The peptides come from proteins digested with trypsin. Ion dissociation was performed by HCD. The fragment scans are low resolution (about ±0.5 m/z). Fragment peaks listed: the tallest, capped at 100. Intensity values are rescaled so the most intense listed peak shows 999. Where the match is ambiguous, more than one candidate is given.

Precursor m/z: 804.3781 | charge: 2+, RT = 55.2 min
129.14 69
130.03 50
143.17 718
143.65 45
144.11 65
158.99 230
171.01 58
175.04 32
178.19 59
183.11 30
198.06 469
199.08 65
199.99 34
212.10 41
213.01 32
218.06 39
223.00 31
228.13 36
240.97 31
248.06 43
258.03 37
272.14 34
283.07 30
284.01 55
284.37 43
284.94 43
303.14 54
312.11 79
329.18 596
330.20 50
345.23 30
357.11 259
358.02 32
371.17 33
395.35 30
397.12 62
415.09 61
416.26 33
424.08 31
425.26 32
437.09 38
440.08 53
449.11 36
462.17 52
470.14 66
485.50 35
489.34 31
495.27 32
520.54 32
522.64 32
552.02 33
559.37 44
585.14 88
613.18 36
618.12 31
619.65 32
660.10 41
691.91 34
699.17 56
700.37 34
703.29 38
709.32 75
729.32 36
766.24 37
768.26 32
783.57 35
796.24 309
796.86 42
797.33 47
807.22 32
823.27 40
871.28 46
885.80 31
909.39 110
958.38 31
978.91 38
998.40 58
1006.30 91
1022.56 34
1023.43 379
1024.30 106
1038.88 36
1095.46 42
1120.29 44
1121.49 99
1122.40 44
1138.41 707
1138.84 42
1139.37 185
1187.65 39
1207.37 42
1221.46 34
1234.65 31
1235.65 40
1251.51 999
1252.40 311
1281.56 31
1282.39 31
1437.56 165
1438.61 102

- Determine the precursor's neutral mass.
  First m/z − 1.00728, then × 2: 1606.742 Da.

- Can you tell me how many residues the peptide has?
  Length: 13 residues.

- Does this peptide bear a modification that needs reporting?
  Yes, list carbamidomethylation on the N-terminus and carbamidomethylation on C8.

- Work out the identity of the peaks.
  y11 1251.51 | a1 143.17 | y10 1138.41 | a2 329.18 | y9 1023.43 | y11 M+1 1252.40 | y7 796.24 | b2 357.11 | immonium W 158.99 | y12 1437.56 | y8 909.39 | y9 M+1 1024.30 | y12 M+1 1438.61 | y10-NH3 1121.49 | y9-NH3 1006.30 | b4 585.14 | y6 709.32 | b3 470.14 | b1 171.01 | y4 462.17 | y10-NH3 M+1 1122.40 | b2 M+1 358.02 | y1 175.04

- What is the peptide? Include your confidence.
  - (cam)-IWLDNLSC(cam)SGTER: fairly high

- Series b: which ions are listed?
  b1, b2, b3 and b4.